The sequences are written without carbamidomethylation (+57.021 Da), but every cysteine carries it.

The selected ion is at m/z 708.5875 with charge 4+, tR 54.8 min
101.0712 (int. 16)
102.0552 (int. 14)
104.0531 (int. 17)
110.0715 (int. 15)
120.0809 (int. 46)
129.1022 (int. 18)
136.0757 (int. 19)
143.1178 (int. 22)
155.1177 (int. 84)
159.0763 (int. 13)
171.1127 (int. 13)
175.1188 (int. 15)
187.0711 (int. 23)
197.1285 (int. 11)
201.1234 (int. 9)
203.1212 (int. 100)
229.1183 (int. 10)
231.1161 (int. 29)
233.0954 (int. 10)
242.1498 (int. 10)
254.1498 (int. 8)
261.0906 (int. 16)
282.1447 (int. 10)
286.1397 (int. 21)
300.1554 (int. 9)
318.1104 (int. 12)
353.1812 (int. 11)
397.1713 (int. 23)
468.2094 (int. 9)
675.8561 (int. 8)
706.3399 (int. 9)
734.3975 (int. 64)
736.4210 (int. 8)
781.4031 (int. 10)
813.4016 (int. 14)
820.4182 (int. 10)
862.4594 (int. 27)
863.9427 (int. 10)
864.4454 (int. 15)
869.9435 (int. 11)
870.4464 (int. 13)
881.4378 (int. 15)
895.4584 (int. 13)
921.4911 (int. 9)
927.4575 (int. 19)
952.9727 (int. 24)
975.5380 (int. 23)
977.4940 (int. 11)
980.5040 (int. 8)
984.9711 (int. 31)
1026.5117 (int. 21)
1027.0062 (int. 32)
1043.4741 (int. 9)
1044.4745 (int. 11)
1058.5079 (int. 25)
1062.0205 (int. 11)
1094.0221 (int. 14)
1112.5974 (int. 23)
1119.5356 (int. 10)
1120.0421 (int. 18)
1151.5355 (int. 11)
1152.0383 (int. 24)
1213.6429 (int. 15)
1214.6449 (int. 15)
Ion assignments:
175.1188	y1
734.3975	y5
862.4594	y6
975.5380	y7
1112.5974	y8
1213.6429	y9
675.8561	y10++
813.4016	y12++
869.9435	y13++
927.4575	y14++
984.9711	y15++
1058.5079	y16++
1094.0221	y17++
1151.5355	y18++
231.1161	b2
781.4031	y12-CH4SO++
895.4584	y14-CH4SO++
952.9727	y15-CH4SO++
1026.5117	y16-CH4SO++
1062.0205	y17-CH4SO++
1119.5356	y18-CH4SO++
203.1212	a2
143.1178	internal-GL-CO
159.0763	internal-EG-CO
171.1127	internal-GL
187.0711	internal-EG
201.1234	internal-LD-CO
229.1183	internal-LD
233.0954	internal-ME-CO
242.1498	internal-IQ
261.0906	internal-ME
282.1447	internal-EGL-H2O
286.1397	internal-GLD
300.1554	internal-EGL
318.1104	internal-MEG
101.0712	imm(Q)
102.0552	imm(E)
104.0531	imm(M)
110.0715	imm(H)
120.0809	imm(F)
136.0757	imm(Y)
870.4464	y13++ 13C
1027.0062	y16-CH4SO++ 13C
1120.0421	y18-CH4SO++ 13C
1152.0383	y18++ 13C
1214.6449	y9 13C
Plausible peptides: {"VMEGLDAFDDLM[Oxidation]QHTHIQPWYLR": "99%"}
Chemical formula: C127H187N33O37S2
Precursor mass error: +0.1 ppm
Share of listed intensity explained: 77%
Cleavages seen: 15 of 22
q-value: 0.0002

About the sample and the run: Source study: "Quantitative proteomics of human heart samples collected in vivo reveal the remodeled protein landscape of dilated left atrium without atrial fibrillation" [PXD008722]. The sample is from Homo sapiens. Experimental condition: material: right atrium biopsy; clinical group: mitral valve regurgitation; fraction: 4. Proteolysis: trypsin. For these measurements the instrument was Q Exactive and fragmentation was done by HCD.